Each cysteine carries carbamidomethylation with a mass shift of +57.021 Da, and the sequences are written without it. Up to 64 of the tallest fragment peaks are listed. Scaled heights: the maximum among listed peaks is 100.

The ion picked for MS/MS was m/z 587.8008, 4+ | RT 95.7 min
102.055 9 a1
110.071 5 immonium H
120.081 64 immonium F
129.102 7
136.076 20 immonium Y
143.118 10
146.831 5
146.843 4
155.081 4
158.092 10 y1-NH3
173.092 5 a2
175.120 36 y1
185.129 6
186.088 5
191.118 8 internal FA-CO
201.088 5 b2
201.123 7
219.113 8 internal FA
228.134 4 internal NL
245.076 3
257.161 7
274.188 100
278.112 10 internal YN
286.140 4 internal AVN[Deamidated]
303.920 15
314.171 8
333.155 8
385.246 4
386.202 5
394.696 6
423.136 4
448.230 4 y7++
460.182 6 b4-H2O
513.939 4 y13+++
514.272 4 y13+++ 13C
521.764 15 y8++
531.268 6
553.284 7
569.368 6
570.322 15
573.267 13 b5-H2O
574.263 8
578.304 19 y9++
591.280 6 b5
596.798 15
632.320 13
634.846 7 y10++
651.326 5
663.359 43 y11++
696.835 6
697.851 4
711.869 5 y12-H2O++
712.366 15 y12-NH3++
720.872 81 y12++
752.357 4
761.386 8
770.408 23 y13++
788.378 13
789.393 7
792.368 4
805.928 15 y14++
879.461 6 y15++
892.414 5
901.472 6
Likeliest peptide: EAYNLFAVN[Deamidated]GILFNHESPRR
Probability: 0.99
Modifications: deamidation on N9
Calculated mass: 2347.1709 Da
Mass error: +1.3 ppm
Share of listed intensity explained: 57%
Bonds covered: 11 of 19
From protein: GDP-mannose 4,6 dehydratase (Gmds, Q8K0C9)
Taxon: Mus musculus
Measured neutral mass: 2347.174 Da
Stretches of unproven order: E1-A2, Y3-L5, N14-R19

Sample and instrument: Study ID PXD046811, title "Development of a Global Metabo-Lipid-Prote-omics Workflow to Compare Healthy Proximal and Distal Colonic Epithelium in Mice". The analysed material came from Mus musculus. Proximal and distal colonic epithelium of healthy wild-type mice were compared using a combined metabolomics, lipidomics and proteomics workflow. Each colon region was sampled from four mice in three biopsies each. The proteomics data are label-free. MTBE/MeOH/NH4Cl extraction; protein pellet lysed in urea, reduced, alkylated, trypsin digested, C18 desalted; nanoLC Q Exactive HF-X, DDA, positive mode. Conditions of this sample: genotype: wild type; health: healthy. Proteins were cut into peptides with trypsin. Tandem mass spectra were obtained on Q Exactive HF-X by means of HCD fragmentation.